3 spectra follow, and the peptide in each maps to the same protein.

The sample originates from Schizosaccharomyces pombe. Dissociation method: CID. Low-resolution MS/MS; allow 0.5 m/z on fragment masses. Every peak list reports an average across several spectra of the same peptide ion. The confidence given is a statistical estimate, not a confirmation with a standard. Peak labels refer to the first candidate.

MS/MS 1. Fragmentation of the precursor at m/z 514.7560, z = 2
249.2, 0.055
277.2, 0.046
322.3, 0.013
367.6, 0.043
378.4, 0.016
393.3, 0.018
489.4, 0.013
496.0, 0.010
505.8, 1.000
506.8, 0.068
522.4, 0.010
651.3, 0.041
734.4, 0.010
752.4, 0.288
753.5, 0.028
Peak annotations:
y2 322.3
y3 393.3
y5 651.3
y6 752.4
b2 277.2
a2 249.2
p-H2O 2+ 505.8
y6 M+1 753.5
Shortlist: {"LYTEEAFR": "high, 99%"}

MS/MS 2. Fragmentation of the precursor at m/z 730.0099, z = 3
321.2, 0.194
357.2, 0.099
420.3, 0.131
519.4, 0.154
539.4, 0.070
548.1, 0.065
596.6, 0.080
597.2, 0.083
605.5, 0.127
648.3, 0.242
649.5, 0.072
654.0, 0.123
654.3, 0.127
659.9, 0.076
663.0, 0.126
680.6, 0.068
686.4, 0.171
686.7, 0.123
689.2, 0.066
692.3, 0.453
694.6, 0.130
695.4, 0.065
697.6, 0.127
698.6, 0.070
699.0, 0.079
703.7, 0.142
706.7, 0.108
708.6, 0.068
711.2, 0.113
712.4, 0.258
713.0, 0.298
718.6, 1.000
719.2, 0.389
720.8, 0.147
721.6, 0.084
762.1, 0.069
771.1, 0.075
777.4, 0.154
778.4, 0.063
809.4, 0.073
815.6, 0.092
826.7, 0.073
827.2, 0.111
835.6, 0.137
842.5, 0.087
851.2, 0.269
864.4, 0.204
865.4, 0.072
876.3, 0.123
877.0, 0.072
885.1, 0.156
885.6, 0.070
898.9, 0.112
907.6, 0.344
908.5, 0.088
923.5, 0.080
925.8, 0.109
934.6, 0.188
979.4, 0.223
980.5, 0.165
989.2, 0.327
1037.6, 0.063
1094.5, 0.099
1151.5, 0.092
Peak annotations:
y3 321.2
y4 420.3
y5 519.4
y6 648.3
y7 777.4
y8 864.4
y9 979.4
y11 1151.5
y15 2+ 815.6
y16 2+ 851.2
y17 2+ 907.6
y18 2+ 989.2
y18 3+ 659.9
y19 3+ 692.3
b7 809.4
b8 923.5
b12 2+ 663.0
b13 2+ 706.7
b14 2+ 771.1
b15 2+ 835.6
b16 2+ 885.1
b17 2+ 934.6
b3-H2O 357.2
b11 2+ or y17 3+ 605.5
y10 or b10 1094.5
y7 M+1 778.4
y8 M+1 865.4
y9 M+1 980.5
Shortlist: {"NPYLAHLNNGDDSEEVVSSK": "high, 99%"}

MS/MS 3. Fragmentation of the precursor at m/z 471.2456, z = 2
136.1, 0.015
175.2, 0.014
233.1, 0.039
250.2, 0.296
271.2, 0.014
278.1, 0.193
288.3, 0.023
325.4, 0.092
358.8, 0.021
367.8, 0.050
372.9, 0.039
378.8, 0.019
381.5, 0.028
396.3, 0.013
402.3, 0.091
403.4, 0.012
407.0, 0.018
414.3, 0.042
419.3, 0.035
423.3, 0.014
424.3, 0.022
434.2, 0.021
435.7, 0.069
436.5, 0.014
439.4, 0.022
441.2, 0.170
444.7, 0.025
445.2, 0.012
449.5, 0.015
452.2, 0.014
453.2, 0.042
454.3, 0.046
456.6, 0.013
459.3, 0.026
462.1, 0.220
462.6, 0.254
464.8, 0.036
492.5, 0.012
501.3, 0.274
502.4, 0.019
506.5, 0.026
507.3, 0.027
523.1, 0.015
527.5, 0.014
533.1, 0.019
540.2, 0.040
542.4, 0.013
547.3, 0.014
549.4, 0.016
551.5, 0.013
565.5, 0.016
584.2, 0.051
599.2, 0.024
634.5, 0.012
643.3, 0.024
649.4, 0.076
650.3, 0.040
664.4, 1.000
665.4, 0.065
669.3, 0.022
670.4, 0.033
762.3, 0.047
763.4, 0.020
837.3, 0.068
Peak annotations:
y2 288.3
y3 402.3
y4 501.3
y5 664.4
y6 2+ 414.3
b2 278.1
b3 441.2
b4 540.2
b3-NH3 424.3
a2 250.2
p-H2O 2+ 462.1
y3 M+1 403.4
y4 M+1 502.4
y5 M+1 665.4
Shortlist: {"NYYVNIR": "high, 99%"}

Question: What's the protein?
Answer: Probable pre-mRNA-splicing factor ATP-dependent RNA helicase prp43 (prp43, O42945).

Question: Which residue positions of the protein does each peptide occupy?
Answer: NPYLAHLNNGDDSEEVVSSK (14-33), LYTEEAFR (421-428), NYYVNIR (621-627).

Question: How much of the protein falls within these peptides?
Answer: 35/735 residues (5%).